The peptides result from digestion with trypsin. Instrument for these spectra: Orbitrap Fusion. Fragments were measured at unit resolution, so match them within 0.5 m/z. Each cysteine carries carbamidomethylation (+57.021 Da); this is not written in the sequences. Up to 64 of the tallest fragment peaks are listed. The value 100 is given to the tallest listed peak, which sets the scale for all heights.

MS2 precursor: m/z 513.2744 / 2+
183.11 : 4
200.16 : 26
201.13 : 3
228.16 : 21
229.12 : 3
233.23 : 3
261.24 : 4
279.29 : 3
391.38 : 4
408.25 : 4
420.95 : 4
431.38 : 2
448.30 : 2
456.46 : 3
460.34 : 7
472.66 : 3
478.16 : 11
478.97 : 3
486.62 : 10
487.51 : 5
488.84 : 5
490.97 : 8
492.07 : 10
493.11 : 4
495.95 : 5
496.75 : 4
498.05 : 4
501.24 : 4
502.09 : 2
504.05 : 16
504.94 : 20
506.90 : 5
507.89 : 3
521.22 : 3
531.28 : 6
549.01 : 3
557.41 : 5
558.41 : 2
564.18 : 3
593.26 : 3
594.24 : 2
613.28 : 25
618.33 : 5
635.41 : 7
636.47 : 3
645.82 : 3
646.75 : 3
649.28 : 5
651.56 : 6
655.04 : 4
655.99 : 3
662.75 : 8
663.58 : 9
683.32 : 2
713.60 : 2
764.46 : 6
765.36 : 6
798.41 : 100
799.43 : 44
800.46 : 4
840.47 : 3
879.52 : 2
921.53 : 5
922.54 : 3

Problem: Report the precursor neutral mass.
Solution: Neutral mass: 1024.534 Da; formula: (m/z − 1.00728) × 2.

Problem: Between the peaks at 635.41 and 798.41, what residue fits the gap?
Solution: Taking the difference yields 163.00, in agreement with tyrosine (Y), residue mass 163.06.

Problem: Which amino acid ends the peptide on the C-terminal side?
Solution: It is lysine (K).

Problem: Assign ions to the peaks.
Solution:
m/z 408.25: y3
m/z 521.22: y4
m/z 635.41: y5
m/z 798.41: y6
m/z 228.16: b2
m/z 879.52: b7
m/z 200.16: a2
m/z 504.05: parent-H2O++
m/z 636.47: y5 13C
m/z 799.43: y6 13C

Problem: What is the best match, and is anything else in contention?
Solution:
1) NIYNLFNK	secure

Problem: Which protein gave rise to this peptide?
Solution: Glycosyltransferase 2-like domain-containing protein (B2M23_07260, A0AAC9QTD7), residues 134 to 141.